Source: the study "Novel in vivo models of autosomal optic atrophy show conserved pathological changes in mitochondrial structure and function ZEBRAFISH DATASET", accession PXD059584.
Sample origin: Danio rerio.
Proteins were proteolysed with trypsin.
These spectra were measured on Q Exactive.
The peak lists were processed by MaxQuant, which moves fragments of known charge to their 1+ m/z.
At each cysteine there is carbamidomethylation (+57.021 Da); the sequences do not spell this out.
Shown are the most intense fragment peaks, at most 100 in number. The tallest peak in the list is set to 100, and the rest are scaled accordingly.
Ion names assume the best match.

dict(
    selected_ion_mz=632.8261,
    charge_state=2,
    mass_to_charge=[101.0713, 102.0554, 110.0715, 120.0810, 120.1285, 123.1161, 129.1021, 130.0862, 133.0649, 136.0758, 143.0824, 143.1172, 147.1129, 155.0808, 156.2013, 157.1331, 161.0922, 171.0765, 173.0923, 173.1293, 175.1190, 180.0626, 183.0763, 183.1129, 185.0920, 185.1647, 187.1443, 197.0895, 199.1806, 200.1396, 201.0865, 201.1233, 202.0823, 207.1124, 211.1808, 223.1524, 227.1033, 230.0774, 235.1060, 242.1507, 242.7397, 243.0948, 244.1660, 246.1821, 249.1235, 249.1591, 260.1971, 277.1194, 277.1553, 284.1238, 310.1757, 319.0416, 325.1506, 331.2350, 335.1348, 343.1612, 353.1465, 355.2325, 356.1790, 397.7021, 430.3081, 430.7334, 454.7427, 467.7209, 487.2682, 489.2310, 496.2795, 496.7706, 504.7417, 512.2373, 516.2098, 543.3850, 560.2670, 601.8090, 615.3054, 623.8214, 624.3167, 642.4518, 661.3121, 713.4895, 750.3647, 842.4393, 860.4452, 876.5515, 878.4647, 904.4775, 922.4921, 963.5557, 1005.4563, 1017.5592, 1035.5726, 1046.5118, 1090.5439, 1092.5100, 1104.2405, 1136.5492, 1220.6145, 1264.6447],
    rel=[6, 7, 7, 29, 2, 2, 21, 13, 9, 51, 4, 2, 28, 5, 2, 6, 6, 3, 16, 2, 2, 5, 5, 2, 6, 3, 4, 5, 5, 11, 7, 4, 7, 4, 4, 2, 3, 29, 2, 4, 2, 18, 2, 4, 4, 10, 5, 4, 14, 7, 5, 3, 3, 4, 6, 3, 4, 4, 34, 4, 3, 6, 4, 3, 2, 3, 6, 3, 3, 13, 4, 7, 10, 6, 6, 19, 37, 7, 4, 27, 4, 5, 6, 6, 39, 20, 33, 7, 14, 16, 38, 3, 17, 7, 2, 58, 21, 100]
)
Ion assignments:
mz,ion
147.1129,y(1)
260.1971,y(2)
331.2350,y(3)
922.4921,y(8)
1035.5726,y(9)
230.0774,b(2)
343.1612,b(3)
1005.4563,b(9)
129.1021,y(1)-H2O
130.0862,y(1)-NH3
904.4775,y(8)-H2O
1017.5592,y(9)-H2O
325.1506,b(3)-H2O
202.0823,a(2)
623.8214,precursor-H2O(2+)
624.3167,precursor-NH3(2+)
1264.6447,precursor
Candidate sequences:
1. NDIPEITLALK with a calcium ion in place of two protons (+37.947 Da); the site is not settled, 90%
Observed mass: 1263.638 Da